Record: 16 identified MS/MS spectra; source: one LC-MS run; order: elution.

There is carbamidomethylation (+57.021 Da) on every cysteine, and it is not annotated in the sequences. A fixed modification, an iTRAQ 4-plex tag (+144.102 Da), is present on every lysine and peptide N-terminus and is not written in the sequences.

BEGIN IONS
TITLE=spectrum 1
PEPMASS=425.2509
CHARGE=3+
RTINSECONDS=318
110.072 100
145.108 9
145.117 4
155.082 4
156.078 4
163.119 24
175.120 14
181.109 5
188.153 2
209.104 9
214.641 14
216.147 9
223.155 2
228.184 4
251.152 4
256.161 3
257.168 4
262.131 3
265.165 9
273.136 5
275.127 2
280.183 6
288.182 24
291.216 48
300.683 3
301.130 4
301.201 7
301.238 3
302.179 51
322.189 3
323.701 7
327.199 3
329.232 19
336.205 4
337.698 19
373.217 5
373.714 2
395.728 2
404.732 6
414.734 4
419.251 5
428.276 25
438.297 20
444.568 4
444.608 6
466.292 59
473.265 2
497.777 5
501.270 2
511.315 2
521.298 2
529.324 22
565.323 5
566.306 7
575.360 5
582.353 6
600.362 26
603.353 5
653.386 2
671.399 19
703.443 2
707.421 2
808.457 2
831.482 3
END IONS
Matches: {"AIHHAATHK": 0.99}
Fragment annotation:
291.22: y1
428.28: y2
214.64: y2(2+)
529.32: y3
265.17: y3(2+)
600.36: y4
300.68: y4(2+)
671.40: y5
336.21: y5(2+)
808.46: y6
404.73: y6(2+)
473.27: y7(2+)
216.15: b1
329.23: b2
466.29: b3
603.35: b4
302.18: b4(2+)
337.70: b5(2+)
373.22: b6(2+)
511.32: y3-H2O
256.16: y3-H2O(2+)
582.35: y4-H2O
653.39: y5-H2O
327.20: y5-H2O(2+)
395.73: y6-H2O(2+)
414.73: b7-H2O(2+)
188.15: a1
301.24: a2
438.30: a3
575.36: a4
419.25: precursor-H2O(3+)
181.11: internal HA-CO
209.10: internal HA
223.16: internal IH-CO
251.15: internal IH
275.13: internal HH
110.07: immonium H
145.11: tag ion
373.71: b6(2+)+i

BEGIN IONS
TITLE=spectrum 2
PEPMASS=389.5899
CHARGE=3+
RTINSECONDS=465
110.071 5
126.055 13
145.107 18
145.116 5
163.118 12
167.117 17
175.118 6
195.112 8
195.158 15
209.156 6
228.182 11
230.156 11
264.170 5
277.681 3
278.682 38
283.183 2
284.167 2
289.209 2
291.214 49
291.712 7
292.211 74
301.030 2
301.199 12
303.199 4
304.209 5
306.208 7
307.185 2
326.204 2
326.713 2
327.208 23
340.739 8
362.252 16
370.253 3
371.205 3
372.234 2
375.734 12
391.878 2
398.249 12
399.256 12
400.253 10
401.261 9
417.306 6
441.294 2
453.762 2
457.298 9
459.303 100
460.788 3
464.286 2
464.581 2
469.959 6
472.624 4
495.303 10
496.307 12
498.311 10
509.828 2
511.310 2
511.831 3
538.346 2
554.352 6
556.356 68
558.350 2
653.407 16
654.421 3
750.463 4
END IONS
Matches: {"KPPPPAK": 0.99}
Fragment annotation:
291.21: y1
362.25: y2
459.30: y3
230.16: y3(2+)
556.36: y4
278.68: y4(2+)
653.41: y5
327.21: y5(2+)
750.46: y6
375.73: y6(2+)
417.31: b1
209.16: b1(2+)
306.21: b3(2+)
441.29: y3-H2O
538.35: y4-H2O
167.12: internal PP-CO
195.11: internal PP
145.11: tag ion
654.42: y5+i

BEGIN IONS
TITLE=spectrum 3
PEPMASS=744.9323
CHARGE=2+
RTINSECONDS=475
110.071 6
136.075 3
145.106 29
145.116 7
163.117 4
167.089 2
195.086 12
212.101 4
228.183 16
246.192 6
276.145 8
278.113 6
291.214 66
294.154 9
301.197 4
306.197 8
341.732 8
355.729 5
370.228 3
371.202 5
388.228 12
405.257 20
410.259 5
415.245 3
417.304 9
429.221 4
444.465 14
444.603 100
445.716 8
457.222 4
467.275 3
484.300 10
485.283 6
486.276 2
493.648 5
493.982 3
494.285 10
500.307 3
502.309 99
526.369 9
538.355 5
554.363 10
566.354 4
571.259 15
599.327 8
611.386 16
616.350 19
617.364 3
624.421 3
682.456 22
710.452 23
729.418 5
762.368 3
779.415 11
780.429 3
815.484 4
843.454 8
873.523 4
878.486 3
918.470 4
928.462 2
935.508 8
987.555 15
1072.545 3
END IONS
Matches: {"KHGVYNPNK": 0.99}
Fragment annotation:
291.21: y1
405.26: y2
502.31: y3
616.35: y4
779.42: y5
878.49: y6
935.51: y7
1072.55: y8
417.30: b1
554.36: b2
611.39: b3
710.45: b4
355.73: b4(2+)
873.52: b5
987.56: b6
494.29: b6(2+)
388.23: y2-NH3
484.30: y3-H2O
485.28: y3-NH3
599.33: y4-NH3
918.47: y7-NH3
526.37: a2
682.46: a4
167.09: internal HG-CO
195.09: internal HG
212.10: internal NP
278.11: internal YN
294.15: internal HGV
457.22: internal HGVY
110.07: immonium H
136.08: immonium Y
145.11: tag ion
780.43: y5+i

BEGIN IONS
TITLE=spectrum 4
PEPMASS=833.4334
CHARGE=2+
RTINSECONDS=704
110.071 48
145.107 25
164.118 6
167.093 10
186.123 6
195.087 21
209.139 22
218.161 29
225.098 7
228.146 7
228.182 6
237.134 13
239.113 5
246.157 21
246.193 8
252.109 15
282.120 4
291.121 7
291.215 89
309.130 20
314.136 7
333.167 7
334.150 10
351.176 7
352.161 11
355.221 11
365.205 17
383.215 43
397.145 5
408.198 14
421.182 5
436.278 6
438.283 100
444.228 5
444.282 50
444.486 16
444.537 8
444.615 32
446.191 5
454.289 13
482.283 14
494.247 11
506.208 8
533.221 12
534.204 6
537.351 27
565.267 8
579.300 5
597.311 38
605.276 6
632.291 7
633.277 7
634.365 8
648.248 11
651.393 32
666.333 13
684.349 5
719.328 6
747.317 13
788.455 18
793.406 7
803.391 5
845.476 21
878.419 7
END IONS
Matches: {"THVDSHGHNVFK": 0.99}
Fragment annotation:
291.22: y1
438.28: y2
537.35: y3
651.39: y4
788.46: y5
845.48: y6
246.16: b1
383.22: b2
482.28: b3
597.31: b4
684.35: b5
878.42: b7
565.27: b9(2+)
634.37: y4-NH3
365.21: b2-H2O
579.30: b4-H2O
666.33: b5-H2O
803.39: b6-H2O
218.16: a1
355.22: a2
454.29: a3
167.09: internal HG-CO
195.09: internal HG
209.14: internal HV-CO
225.10: internal SH
237.13: internal HV
252.11: internal HN
282.12: internal SHG
309.13: internal GHN
351.18: internal HNV
352.16: internal HVD
397.15: internal DSHG
408.20: internal GHNV
446.19: internal HGHN
110.07: immonium H
145.11: tag ion

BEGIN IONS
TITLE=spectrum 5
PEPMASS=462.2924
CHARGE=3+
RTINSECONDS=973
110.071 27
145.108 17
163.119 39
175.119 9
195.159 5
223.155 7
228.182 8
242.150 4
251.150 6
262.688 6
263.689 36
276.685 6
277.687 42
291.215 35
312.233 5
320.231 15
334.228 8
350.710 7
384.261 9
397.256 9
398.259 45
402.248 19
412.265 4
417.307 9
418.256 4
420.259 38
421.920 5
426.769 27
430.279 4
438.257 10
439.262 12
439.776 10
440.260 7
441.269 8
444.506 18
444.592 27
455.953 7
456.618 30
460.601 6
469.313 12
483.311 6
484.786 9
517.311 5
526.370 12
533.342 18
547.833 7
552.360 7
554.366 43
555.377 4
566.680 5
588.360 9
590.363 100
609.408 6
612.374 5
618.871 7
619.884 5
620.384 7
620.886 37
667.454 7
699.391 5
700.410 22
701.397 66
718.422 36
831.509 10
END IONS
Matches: {"KHIQGLEK": 0.99}
Fragment annotation:
291.22: y1
420.26: y2
533.34: y3
590.36: y4
718.42: y5
831.51: y6
484.79: y7(2+)
417.31: b1
554.37: b2
277.69: b2(2+)
667.45: b3
334.23: b3(2+)
398.26: b4(2+)
426.77: b5(2+)
483.31: b6(2+)
547.83: b7(2+)
402.25: y2-H2O
700.41: y5-H2O
701.40: y5-NH3
350.71: y5-H2O(2+)
418.26: b5-NH3(2+)
526.37: a2
456.62: precursor-NH3(3+)
223.16: internal HI-CO
242.15: internal IQ
251.15: internal HI
110.07: immonium H
145.11: tag ion
555.38: b2+i

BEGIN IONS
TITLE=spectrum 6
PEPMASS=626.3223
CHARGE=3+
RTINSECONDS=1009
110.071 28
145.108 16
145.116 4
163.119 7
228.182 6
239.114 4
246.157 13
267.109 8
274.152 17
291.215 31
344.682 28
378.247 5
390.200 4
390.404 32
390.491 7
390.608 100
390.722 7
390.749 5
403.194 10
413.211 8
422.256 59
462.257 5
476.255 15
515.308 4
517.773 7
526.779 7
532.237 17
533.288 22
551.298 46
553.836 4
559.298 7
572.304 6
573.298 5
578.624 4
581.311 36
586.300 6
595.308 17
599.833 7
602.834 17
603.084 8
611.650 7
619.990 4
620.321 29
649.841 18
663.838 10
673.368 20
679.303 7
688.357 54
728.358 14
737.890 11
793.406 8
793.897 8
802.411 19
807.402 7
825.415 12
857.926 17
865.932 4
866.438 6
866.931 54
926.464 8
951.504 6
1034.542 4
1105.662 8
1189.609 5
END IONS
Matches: {"EEEFKTHHEMK": 0.99}
Fragment annotation:
291.22: y1
422.26: y2
551.30: y3
688.36: y4
344.68: y4(2+)
825.42: y5
413.21: y5(2+)
926.46: y6
599.83: y7(2+)
673.37: y8(2+)
737.89: y9(2+)
802.41: y10(2+)
274.15: b1
403.19: b2
532.24: b3
679.30: b4
951.50: b5
476.26: b5(2+)
526.78: b6(2+)
1189.61: b7
595.31: b7(2+)
663.84: b8(2+)
728.36: b9(2+)
533.29: y3-H2O
807.40: y5-H2O
793.41: y10-H2O(2+)
1034.54: b6-H2O
517.77: b6-H2O(2+)
586.30: b7-H2O(2+)
246.16: a1
620.32: precursor-H2O(3+)
239.11: internal TH
267.11: internal HE
110.07: immonium H
145.11: tag ion
793.90: y10-H2O(2+)+i

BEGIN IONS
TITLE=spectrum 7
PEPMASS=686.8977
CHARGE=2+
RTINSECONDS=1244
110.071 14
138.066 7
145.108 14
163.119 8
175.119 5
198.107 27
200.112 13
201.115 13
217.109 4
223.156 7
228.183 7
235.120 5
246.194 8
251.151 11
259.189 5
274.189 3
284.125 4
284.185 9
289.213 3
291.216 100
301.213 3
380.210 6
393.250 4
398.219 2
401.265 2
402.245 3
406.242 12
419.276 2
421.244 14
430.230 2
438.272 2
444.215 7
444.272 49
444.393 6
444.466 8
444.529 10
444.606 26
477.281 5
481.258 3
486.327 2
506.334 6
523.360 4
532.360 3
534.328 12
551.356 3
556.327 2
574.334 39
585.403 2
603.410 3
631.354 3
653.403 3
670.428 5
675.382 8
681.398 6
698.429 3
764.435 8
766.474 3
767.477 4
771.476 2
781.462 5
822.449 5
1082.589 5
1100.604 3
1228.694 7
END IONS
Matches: {"RHLFTPADK": 0.99}
Fragment annotation:
291.22: y1
406.24: y2
477.28: y3
574.33: y4
675.38: y5
822.45: y6
301.21: b1
438.27: b2
551.36: b3
698.43: b4
1082.59: b8
274.19: y1-NH3
556.33: y4-H2O
421.24: b2-NH3
534.33: b3-NH3
681.40: b4-NH3
781.46: b5-H2O
523.36: a3
670.43: a4
223.16: internal HL-CO
251.15: internal HL
284.13: internal PAD
398.22: internal HLF
110.07: immonium H
145.11: tag ion

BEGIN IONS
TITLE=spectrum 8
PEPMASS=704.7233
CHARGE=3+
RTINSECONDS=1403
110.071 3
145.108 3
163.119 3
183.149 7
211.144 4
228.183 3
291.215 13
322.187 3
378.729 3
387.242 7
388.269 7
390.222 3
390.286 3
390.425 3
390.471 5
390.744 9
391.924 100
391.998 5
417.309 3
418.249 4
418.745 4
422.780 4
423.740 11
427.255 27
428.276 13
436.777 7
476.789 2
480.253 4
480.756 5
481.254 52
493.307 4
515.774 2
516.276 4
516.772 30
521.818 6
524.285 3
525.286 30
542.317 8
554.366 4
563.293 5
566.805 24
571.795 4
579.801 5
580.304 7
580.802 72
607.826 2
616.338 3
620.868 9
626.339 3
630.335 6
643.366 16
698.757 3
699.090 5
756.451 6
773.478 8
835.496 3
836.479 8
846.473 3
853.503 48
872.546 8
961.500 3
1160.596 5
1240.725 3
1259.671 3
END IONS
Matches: {"KHYEDAQVPLTNHK": 0.99}
Fragment annotation:
291.22: y1
428.28: y2
542.32: y3
643.37: y4
322.19: y4(2+)
756.45: y5
378.73: y5(2+)
853.50: y6
427.26: y6(2+)
476.79: y7(2+)
417.31: b1
554.37: b2
846.47: b4
423.74: b4(2+)
961.50: b5
481.25: b5(2+)
516.77: b6(2+)
1160.60: b7
580.80: b7(2+)
1259.67: b8
630.34: b8(2+)
626.34: y4-NH3
835.50: y6-H2O
836.48: y6-NH3
418.25: y6-H2O(2+)
418.75: y6-NH3(2+)
571.80: b7-H2O(2+)
183.15: internal PL-CO
211.14: internal PL
563.29: internal PLTNH
110.07: immonium H
145.11: tag ion

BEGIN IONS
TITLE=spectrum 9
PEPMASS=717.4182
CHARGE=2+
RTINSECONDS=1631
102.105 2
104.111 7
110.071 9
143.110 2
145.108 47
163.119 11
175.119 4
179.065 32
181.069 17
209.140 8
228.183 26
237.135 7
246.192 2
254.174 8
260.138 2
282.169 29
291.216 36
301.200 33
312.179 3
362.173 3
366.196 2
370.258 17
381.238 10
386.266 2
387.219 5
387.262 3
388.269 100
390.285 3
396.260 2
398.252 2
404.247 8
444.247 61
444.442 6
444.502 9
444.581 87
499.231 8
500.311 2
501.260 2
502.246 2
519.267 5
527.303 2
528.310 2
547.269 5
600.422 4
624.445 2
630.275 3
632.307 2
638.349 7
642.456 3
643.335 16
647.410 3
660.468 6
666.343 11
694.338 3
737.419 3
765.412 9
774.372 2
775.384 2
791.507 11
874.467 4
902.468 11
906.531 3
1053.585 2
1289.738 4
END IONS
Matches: {"HVFDMKPK": 0.99}
Fragment annotation:
291.22: y1
388.27: y2
660.47: y3
791.51: y4
396.26: y4(2+)
906.53: y5
527.30: y6(2+)
282.17: b1
381.24: b2
528.31: b3
643.34: b4
774.37: b5
370.26: y2-H2O
642.46: y3-H2O
254.17: a1
500.31: a3
362.17: internal VFD
519.27: internal DMK
666.34: internal FDMK
110.07: immonium H
145.11: tag ion

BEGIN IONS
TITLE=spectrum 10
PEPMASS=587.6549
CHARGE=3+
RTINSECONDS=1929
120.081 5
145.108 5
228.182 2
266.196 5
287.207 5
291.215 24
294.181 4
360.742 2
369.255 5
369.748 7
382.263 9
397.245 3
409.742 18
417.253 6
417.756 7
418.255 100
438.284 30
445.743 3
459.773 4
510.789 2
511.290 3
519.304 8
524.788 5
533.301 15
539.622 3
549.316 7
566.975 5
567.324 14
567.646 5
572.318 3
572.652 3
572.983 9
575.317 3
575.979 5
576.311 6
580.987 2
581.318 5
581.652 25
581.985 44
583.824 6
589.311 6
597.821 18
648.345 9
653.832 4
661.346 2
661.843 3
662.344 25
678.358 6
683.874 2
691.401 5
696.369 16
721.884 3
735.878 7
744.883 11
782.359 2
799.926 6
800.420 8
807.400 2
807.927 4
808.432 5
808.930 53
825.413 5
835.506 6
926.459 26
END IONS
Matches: {"KRFDTEEEFK": 0.99}
Fragment annotation:
291.22: y1
438.28: y2
567.32: y3
696.37: y4
825.41: y5
926.46: y6
287.21: b2(2+)
360.74: b3(2+)
835.51: b4
418.26: b4(2+)
533.30: b6(2+)
597.82: b7(2+)
662.34: b8(2+)
735.88: b9(2+)
549.32: y3-H2O
678.36: y4-H2O
807.40: y5-H2O
409.74: b4-NH3(2+)
459.77: b5-H2O(2+)
524.79: b6-NH3(2+)
589.31: b7-NH3(2+)
653.83: b8-NH3(2+)
581.65: precursor-H2O(3+)
581.99: precursor-NH3(3+)
120.08: immonium F
145.11: tag ion

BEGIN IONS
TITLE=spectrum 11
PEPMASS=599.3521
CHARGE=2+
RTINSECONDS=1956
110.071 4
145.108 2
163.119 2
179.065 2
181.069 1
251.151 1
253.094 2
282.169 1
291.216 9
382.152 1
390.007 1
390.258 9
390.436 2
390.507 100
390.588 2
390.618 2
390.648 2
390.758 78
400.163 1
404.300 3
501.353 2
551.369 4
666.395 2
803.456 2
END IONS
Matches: {"HLHDFLK": 0.90}
Fragment annotation:
291.22: y1
404.30: y2
551.37: y3
666.40: y4
803.46: y5
282.17: b1
110.07: immonium H
145.11: tag ion

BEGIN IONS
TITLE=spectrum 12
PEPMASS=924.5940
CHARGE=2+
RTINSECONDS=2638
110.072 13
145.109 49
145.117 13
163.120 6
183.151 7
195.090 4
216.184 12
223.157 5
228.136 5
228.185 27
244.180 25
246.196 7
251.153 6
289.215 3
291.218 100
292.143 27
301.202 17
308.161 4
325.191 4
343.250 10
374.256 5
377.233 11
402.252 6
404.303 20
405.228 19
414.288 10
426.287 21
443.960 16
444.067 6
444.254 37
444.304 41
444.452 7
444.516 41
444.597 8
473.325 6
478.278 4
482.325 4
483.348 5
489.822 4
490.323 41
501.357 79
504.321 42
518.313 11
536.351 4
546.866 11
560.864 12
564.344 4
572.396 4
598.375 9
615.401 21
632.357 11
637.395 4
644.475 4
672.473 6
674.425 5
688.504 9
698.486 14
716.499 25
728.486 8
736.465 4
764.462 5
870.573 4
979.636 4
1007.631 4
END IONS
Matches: {"VVTKPGHIINPIK": 0.99}
Fragment annotation:
291.22: y1
404.30: y2
501.36: y3
615.40: y4
728.49: y5
489.82: y7(2+)
244.18: b1
343.25: b2
716.50: b4
870.57: b6
1007.63: b7
504.32: b7(2+)
560.86: b8(2+)
674.43: b10(2+)
483.35: y3-H2O
598.38: y4-NH3
426.29: b3-H2O
698.49: b4-H2O
216.18: a1
688.50: a4
979.64: a7
195.09: internal GH
223.16: internal HI-CO
228.14: internal IN
251.15: internal HI
292.14: internal PGH
325.19: internal INP
374.26: internal TK
405.23: internal PGHI
473.33: internal VTK
478.28: internal HIIN
518.31: internal PGHII
564.34: internal KPGH
632.36: internal PGHIIN
110.07: immonium H
145.11: tag ion

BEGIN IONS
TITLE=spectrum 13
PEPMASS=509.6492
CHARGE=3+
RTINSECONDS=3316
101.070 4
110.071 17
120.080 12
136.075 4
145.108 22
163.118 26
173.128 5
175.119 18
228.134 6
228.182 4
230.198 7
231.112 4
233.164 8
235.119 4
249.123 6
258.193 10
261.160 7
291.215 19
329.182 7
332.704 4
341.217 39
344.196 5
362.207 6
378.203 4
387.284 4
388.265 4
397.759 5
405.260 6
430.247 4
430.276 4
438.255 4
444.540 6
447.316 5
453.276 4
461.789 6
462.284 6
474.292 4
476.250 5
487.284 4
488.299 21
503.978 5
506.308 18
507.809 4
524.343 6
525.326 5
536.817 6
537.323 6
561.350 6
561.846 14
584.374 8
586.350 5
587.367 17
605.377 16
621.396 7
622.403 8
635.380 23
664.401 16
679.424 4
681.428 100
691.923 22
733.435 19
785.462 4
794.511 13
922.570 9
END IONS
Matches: {"LFTVQIPHKR": 0.99}
Fragment annotation:
175.12: y1
447.32: y2
584.37: y3
681.43: y4
341.22: y4(2+)
794.51: y5
397.76: y5(2+)
922.57: y6
461.79: y6(2+)
561.85: y8(2+)
635.38: y9(2+)
258.19: b1
405.26: b2
506.31: b3
605.38: b4
733.44: b5
664.40: y4-NH3
332.70: y4-NH3(2+)
453.28: y6-NH3(2+)
488.30: b3-H2O
587.37: b4-H2O
230.20: a1
503.98: precursor-NH3(3+)
228.13: internal VQ
231.11: internal FT-H2O
235.12: internal PH
249.12: internal FT
329.18: internal TVQ
476.25: internal FTVQ
101.07: immonium Q
110.07: immonium H
120.08: immonium F
145.11: tag ion
462.28: y6(2+)+i

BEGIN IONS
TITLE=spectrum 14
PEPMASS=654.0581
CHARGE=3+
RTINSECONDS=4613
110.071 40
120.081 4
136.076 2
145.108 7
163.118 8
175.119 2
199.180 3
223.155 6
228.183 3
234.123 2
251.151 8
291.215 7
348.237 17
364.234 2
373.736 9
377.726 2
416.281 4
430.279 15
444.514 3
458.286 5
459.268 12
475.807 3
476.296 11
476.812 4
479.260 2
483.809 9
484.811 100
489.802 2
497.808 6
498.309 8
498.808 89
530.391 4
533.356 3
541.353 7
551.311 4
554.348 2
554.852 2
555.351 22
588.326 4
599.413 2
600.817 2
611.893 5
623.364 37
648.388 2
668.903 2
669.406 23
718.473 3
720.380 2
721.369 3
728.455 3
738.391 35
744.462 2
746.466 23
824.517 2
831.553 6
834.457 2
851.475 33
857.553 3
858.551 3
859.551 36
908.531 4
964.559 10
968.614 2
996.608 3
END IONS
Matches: {"LKSELHLLDFQGK": 0.99}
Fragment annotation:
291.22: y1
348.24: y2
476.30: y3
623.36: y4
738.39: y5
851.48: y6
964.56: y7
551.31: y8(2+)
530.39: b2
746.47: b4
373.74: b4(2+)
859.55: b5
430.28: b5(2+)
996.61: b6
498.81: b6(2+)
555.35: b7(2+)
611.89: b8(2+)
669.41: b9(2+)
458.29: y3-H2O
459.27: y3-NH3
720.38: y5-H2O
721.37: y5-NH3
834.46: y6-NH3
599.41: b3-H2O
728.46: b4-H2O
489.80: b6-H2O(2+)
718.47: a4
831.55: a5
968.61: a6
648.39: precursor-NH3(3+)
223.16: internal LH-CO
251.15: internal LH
364.23: internal LHL
479.26: internal HLLD
110.07: immonium H
120.08: immonium F
145.11: tag ion

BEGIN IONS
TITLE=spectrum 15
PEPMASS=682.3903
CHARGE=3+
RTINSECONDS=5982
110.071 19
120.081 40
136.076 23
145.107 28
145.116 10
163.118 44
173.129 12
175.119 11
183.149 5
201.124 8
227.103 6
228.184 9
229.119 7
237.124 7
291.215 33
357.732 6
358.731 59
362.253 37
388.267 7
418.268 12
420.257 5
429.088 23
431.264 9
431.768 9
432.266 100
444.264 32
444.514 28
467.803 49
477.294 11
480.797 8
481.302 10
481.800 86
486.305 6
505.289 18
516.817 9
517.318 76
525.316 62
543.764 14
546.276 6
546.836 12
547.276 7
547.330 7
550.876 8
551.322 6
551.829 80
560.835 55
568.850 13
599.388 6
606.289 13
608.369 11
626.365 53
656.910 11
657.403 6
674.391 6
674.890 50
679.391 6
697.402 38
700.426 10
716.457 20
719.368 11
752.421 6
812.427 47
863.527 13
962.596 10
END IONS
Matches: {"ALKDFVASIDATYAK": 0.99}
Fragment annotation:
291.22: y1
362.25: y2
525.32: y3
626.37: y4
697.40: y5
812.43: y6
716.46: b4
358.73: b4(2+)
863.53: b5
432.27: b5(2+)
962.60: b6
481.80: b6(2+)
517.32: b7(2+)
560.84: b8(2+)
674.89: b10(2+)
679.39: y5-H2O
551.83: b8-H2O(2+)
752.42: b12-NH3(2+)
173.13: internal SI-CO
201.12: internal SI
229.12: internal ID
120.08: immonium F
136.08: immonium Y
145.11: tag ion

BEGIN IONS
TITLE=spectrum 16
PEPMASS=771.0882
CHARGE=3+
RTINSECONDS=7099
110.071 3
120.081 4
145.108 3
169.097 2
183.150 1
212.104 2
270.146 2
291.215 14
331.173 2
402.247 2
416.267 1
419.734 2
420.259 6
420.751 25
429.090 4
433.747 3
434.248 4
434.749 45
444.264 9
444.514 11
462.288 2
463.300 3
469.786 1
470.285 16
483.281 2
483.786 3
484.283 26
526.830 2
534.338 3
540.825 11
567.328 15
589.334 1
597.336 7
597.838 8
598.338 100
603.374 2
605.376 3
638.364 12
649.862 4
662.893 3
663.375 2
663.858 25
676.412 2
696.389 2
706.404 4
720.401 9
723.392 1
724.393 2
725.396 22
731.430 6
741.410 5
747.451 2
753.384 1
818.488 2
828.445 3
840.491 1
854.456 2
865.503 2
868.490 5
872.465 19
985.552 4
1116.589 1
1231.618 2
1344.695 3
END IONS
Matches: {"ADKQHVLDMLFSAFEK": 0.99}
Fragment annotation:
291.22: y1
420.26: y2
567.33: y3
638.36: y4
725.40: y5
872.47: y6
985.55: y7
1116.59: y8
1231.62: y9
1344.70: y10
331.17: b2
603.37: b3
731.43: b4
868.49: b5
434.75: b5(2+)
484.28: b6(2+)
540.83: b7(2+)
598.34: b8(2+)
663.86: b9(2+)
720.40: b10(2+)
402.25: y2-H2O
854.46: y6-H2O
589.33: b8-H2O(2+)
828.45: b12-H2O(2+)
840.49: a5
110.07: immonium H
120.08: immonium F
145.11: tag ion

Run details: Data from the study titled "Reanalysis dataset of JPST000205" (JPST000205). Species of origin: Homo sapiens. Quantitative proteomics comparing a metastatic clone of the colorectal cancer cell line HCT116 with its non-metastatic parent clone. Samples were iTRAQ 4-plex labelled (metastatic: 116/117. iTRAQ 4-plex labelled peptides from HCT116 clones, SCX fractionation, reversed-phase LC-MS/MS on LTQ Orbitrap Velos with HCD (and CID) fragmentation. Conditions of this sample: strain: HCT116; material: cells; health: colorectal cancer; itraq mix: metastatic clone (116, 117) vs non-metastatic parent clone (114, 115). The protease used was trypsin. MS instrument: LTQ Orbitrap Velos.